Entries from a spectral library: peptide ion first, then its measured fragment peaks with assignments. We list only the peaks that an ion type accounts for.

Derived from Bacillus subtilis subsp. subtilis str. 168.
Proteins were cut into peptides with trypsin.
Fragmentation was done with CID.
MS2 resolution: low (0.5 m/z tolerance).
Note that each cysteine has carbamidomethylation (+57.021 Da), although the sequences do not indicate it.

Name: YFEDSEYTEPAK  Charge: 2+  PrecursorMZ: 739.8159
1168.6:999 (y10);
1039.5:507 (y9);
708.3:362 (y6);
283.1:311 (a2);
924.5:299 (y8);
1035.4:266 (b8);
545.3:244 (y5);
1146.4:177 (b9-H2O);
315.2:174 (y3);
311.1:157 (b2);
837.5:155 (y7);
440.2:146 (b3);
934.4:128 (b7);
1164.5:123 (b9);
1169.6:112 (y10 isotope);
1036.3:108 (b8 isotope);
555.2:102 (b4);
444.3:99 (y4)
Confidence in the match: firm, 99%